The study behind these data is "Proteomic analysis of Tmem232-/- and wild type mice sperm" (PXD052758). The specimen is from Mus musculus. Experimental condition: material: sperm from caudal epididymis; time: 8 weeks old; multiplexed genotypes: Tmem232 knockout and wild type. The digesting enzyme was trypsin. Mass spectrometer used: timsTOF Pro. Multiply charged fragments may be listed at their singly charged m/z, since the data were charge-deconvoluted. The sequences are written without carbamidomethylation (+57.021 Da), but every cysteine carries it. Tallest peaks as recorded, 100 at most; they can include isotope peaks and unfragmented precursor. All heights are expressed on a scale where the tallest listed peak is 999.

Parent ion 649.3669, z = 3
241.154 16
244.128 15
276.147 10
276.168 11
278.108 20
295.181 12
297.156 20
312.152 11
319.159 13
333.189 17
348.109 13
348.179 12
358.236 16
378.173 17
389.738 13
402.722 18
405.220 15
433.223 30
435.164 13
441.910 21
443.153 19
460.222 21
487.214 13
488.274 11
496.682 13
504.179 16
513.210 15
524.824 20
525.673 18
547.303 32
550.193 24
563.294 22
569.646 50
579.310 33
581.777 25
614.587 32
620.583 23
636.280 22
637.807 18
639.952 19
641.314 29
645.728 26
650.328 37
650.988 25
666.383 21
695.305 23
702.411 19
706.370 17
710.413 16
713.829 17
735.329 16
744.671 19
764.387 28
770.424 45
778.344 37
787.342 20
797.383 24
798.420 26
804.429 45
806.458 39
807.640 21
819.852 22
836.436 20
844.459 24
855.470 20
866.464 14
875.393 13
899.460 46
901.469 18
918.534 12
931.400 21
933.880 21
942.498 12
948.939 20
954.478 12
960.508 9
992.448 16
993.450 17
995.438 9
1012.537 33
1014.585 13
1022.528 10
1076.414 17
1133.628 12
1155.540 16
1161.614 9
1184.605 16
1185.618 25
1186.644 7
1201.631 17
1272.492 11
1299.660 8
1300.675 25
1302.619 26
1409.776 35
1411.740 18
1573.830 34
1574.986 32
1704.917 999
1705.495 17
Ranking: {"LKPPTHLFLTNYNLFK": "leaning"}
Precursor neutral mass: 1945.079 Da
Peak assignments: 433.223 [internal PPTH], 770.424 [b13++], 798.420 [y6+], 804.429 [y13++], 844.459 [y14-NH3++], 899.460 [y7+], 1012.537 [y8+], 1409.776 [y11+], 1704.917 [y14+]